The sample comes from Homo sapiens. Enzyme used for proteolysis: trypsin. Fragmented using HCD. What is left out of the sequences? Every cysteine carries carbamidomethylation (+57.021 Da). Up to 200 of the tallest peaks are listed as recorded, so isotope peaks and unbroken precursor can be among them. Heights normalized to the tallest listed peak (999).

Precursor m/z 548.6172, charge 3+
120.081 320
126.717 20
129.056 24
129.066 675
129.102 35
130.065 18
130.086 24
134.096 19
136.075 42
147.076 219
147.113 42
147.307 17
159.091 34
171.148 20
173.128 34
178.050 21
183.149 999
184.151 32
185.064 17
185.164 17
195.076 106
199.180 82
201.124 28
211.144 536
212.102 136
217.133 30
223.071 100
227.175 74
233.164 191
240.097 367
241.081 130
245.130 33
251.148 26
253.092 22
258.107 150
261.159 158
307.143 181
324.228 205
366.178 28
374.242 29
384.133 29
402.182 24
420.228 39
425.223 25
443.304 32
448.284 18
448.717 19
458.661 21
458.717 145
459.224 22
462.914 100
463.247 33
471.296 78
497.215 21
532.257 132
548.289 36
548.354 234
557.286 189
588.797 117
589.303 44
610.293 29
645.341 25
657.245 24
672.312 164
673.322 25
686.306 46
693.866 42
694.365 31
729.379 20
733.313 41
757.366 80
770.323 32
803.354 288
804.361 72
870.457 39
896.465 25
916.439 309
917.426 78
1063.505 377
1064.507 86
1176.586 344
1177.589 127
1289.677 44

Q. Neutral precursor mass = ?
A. Result 1642.830 Da; calc: (m/z − 1.00728) × 3.

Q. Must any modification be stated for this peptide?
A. None.

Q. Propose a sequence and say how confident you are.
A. EQPILFLMDHLCK (very strong)

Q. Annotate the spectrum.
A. PI-CO internal 183.149, PI internal 211.144, y8 1063.505, b2-H2O 240.097, y9 1176.586, imm F 120.081, y7 916.439, y6 803.354, PIL internal 324.228, LF-CO internal 233.164, y4 557.286, y2 307.143, y5 672.312, LF internal 261.159, b2 258.107, y7++ 458.717, y8++ 532.257, b2-NH3 241.081, y9 isotope 1177.589, y9++ 588.797, y11+++ 462.914, y8 isotope 1064.507, IL-CO internal 199.180, PILF internal 471.296, IL internal 227.175, y6 isotope 804.361, y10 1289.677, y9++ isotope 589.303, y1 147.113, y11++ 693.866, y3 420.228, y1-H2O 129.102, LM internal 245.130, y11+++ isotope 463.247, PI-CO internal isotope 184.151, y11++ isotope 694.365, ILF internal 374.242, MDH internal 384.133, DHL internal 366.178, HL internal 251.148, y5 isotope 673.322, y10++ 645.341, y6++ 402.182, y1-NH3 130.086, DH internal 253.092, LMDH internal 497.215